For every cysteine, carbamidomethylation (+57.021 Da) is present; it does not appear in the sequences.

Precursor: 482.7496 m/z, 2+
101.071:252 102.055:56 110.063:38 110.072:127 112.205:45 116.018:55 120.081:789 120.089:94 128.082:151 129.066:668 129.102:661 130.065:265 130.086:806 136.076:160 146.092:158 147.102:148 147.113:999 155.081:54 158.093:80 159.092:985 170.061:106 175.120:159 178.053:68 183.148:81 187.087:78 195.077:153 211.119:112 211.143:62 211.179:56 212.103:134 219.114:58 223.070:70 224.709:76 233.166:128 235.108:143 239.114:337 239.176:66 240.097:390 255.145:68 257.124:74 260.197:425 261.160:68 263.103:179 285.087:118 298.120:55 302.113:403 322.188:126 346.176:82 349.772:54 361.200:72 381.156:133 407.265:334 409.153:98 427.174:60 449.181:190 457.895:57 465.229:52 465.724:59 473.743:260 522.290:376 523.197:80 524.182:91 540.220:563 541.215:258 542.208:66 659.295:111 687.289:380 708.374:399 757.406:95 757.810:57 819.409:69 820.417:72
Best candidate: QQWDFLK (confidence 99%)
Error: +3.3 ppm; Explained intensity: 65%; Backbone bonds with an ion: 5 of 6; From protein: Uncharacterized protein (CHLRE_05g239200v5, A8J870); Species: Chlamydomonas reinhardtii; Precursor neutral mass: 963.485 Da
What each peak is:
101.071  a1
120.081  immonium F
129.102  y1-H2O
130.086  y1-NH3
147.113  y1
159.092  immonium W
233.166  internal FL-CO
235.108  internal DF-CO
239.114  b2-H2O
240.097  b2-NH3
257.124  b2
260.197  y2
261.160  internal FL
263.103  internal DF
302.113  internal WD
346.176  y5-NH3(2+)
407.265  y3
449.181  internal WDF
473.743  prec-H2O(2+)
522.290  y4
540.220  b4-H2O
687.289  b5-H2O
708.374  y5
819.409  y6-NH3
820.417  y6-NH3+i

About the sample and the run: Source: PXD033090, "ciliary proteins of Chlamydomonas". Species: Chlamydomonas reinhardtii. Cilia isolated by pH shock deciliation and sucrose gradient; RIPA lysis, acetone precipitation, reduction/alkylation, trypsin digestion in SDC; nano-LC C18 (EASY-nLC1200) on Q Exactive HF-X, DDA top 20 HCD; label-free quantification. Conditions of this sample: strain: 21gr (CC-1690, mt+); genotype: wild type; material: cilia. Proteins were proteolysed with trypsin. These are HCD spectra.